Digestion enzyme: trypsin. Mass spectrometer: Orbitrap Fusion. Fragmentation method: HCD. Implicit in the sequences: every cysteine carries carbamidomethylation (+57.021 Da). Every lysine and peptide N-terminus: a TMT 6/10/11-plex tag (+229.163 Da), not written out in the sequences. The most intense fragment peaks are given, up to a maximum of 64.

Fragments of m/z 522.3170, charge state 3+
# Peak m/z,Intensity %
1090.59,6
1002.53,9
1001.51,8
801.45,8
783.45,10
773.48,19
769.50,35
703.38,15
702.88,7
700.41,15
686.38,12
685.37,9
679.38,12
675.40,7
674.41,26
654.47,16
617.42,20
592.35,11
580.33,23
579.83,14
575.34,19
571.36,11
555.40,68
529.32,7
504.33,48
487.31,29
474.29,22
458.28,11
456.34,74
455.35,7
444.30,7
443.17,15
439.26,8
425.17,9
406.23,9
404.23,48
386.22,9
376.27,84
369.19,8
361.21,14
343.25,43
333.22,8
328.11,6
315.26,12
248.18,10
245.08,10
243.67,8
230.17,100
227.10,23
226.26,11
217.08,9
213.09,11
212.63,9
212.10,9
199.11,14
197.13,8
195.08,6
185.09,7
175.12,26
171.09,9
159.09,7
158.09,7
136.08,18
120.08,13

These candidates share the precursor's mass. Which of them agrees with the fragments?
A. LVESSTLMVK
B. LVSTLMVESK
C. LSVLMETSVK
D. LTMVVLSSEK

D fits best.

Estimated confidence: secure
Annotation: y1 376.27 | y3 592.35 | y4 679.38 | b1 343.25 | b2 444.30 | b3 575.34 | b4 674.41 | b5 773.48 | y2-H2O 487.31 | a1 315.26 | tag ion 230.17